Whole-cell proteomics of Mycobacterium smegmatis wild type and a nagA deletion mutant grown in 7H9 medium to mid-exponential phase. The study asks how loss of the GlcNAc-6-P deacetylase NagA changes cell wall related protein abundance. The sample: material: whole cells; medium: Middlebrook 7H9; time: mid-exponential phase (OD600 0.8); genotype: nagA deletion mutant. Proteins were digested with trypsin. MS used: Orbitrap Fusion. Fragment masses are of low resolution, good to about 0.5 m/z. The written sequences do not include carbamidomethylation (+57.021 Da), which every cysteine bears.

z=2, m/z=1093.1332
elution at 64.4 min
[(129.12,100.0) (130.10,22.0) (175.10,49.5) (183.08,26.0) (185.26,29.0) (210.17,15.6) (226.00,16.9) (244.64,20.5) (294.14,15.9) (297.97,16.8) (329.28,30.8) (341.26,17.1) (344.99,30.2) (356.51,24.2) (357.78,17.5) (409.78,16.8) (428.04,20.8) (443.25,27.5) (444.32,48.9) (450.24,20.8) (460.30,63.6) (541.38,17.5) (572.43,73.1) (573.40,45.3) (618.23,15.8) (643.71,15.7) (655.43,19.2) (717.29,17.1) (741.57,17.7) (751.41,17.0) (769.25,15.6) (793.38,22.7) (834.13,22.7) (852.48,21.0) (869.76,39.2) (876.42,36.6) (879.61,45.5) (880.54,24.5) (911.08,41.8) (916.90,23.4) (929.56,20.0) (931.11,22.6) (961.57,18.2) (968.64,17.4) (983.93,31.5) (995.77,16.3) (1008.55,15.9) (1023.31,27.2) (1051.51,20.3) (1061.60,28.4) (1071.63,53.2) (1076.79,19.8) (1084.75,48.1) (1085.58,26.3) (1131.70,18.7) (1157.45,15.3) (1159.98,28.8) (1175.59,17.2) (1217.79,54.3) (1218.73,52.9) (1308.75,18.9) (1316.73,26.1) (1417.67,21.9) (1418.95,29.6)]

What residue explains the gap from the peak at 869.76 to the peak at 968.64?
Observed difference: 98.88. Matching residue: valine (V). Residue mass: 99.07.

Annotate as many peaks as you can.
* 175.10 = y1
* 210.17 = b2-H2O
* 329.28 = b3
* 443.25 = y4-NH3
* 444.32 = b4
* 460.30 = y4
* 572.43 = b5
* 573.40 = y5
* 751.41 = b7-NH3
* 852.48 = b8-NH3
* 869.76 = b8
* 968.64 = b9
* 1217.79 = y11
* 1316.73 = y12

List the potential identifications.
KVTDKPVTVSFTPVLIPTSR
Conf.: 99%

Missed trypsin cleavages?
1 missed, following K1.

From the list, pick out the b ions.
b3, b4, b5, b8 and b9.

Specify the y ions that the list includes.
y1, y4, y5, y11 and y12.

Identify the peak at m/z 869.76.
The peak at m/z 869.76 is the ion b8, which here means the first 8 residues (KVTDKPVT), charge 1+.